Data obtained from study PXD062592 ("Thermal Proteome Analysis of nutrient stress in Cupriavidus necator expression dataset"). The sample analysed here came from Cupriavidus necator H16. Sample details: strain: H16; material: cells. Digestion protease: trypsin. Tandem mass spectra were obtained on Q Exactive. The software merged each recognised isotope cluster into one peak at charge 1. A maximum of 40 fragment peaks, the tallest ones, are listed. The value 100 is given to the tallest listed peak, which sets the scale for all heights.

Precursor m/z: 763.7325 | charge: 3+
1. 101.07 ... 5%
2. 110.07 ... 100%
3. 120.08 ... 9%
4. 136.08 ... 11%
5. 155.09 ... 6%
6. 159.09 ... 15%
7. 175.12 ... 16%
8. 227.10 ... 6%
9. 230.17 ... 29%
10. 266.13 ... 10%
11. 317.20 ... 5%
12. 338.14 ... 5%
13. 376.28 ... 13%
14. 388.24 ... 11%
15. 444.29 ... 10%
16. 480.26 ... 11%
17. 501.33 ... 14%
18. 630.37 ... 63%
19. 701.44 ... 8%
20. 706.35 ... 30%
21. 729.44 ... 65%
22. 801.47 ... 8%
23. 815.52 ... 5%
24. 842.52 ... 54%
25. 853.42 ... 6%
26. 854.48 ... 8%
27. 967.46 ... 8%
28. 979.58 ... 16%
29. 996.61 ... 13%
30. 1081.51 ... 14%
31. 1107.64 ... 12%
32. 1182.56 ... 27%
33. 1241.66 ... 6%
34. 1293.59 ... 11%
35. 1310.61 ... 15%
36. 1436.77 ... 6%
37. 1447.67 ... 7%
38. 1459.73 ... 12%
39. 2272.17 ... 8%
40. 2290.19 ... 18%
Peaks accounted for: {"110.07": "H immonium", "729.44": "b5", "630.37": "b4", "842.52": "b6", "706.35": "y6", "230.17": "cleaved tag", "1182.56": "y10", "979.58": "b7", "175.12": "y1", "1310.61": "y11", "1081.51": "y9", "501.33": "b3", "1107.64": "b8", "1293.59": "y11-NH3", "388.24": "b2", "480.26": "y4", "266.13": "internal-HQ", "120.08": "F immonium", "967.46": "y8", "701.44": "a5", "1447.67": "y12", "853.42": "y7", "1436.77": "b11", "227.10": "internal-PE", "101.07": "Q immonium", "317.20": "b1"}
Match: (tmt)-SAIEVLHQTNNFPEFTGR, probability 99%
Modifications: a TMT 6/10/11-plex tag on the N-terminus
Precursor mass error: +0.2 ppm
Explained intensity: 80%
Measured neutral mass: 2288.176 Da